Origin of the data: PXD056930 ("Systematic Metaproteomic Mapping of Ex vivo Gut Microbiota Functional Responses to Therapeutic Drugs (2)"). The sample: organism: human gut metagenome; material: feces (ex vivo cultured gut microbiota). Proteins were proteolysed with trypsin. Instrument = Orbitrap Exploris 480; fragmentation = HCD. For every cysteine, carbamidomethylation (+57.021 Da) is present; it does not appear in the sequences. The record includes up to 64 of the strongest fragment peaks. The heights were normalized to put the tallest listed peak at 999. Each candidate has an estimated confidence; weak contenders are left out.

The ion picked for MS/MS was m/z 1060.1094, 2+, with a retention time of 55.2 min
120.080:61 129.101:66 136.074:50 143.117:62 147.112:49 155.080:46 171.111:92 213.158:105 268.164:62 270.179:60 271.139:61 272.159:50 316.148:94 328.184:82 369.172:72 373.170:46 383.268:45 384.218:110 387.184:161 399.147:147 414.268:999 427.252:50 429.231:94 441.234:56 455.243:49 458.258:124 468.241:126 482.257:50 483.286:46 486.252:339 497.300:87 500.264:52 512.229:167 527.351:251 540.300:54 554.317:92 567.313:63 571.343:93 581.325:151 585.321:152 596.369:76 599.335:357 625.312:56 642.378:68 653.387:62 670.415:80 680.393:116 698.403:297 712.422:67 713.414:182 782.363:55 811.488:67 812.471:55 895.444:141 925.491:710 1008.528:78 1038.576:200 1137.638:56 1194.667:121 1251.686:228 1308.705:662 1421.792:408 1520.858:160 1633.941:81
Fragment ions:
- y1, 147.112
- y4, 414.268
- y5, 527.351
- y6, 642.378
- y7, 713.414
- y9, 925.491
- y10, 1038.576
- y11, 1137.638
- y12, 1194.667
- y13, 1251.686
- y14, 1308.705
- y15, 1421.792
- y16, 1520.858
- y17, 1633.941
- b2, 171.111
- b3, 272.159
- b4, 387.184
- b5, 486.252
- b6, 599.335
- b7, 698.403
- b8, 811.488
- y1-H2O, 129.101
- b4-H2O, 369.172
- b5-H2O, 468.241
- b6-H2O, 581.325
- b7-H2O, 680.393
- a2, 143.117
- a5, 458.258
- a6, 571.343
- int. PG, 155.080
- int. VL, 213.158
- int. IPG, 268.164
- int. VIG, 270.179
- int. GGGV, 271.139
- int. TDV, 316.148
- int. DVL, 328.184
- int. PDAD, 399.147
- int. DVLV, 427.252
- int. LTDV, 429.231
- int. PDADI, 512.229
Peptide: GLTDVLVIGGGVIPDADIPGLK [very high, 99%]
Elemental formula: C96H163N23O30
Calculated monoisotopic mass: 2118.1936 Da
Error: +5.0 ppm
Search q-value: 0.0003
Stretches of unproven order: G1-L2, P14-D15, P19-L21